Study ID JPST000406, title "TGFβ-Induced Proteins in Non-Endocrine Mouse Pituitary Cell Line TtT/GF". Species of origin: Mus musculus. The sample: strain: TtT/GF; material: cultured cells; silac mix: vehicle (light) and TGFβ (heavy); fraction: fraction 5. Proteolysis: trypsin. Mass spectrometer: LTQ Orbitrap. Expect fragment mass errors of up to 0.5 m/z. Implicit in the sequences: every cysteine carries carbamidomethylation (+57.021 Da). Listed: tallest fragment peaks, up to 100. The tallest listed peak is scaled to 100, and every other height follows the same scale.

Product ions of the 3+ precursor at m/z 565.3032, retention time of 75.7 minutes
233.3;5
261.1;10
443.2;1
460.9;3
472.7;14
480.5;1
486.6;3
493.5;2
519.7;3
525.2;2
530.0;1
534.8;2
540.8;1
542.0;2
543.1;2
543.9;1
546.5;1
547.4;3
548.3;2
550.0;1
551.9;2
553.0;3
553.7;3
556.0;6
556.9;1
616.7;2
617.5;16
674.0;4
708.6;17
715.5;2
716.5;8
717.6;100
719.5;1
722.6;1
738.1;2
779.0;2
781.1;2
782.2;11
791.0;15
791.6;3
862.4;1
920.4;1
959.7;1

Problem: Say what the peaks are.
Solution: y8++ = 460.9; y11++ = 617.5; y12++ = 674.0; y13++ = 717.6; y14++ = 791.0; b2 = 261.1; y6-H2O = 716.5; y13-H2O++ = 708.6; y14-H2O++ = 782.2; a2 = 233.3; y13-H2O+++ or b9-NH3++ = 472.7

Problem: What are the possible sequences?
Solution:
1) IFSIIAEGEMHEAIK[Label:13C(6)] (confidence 0.99)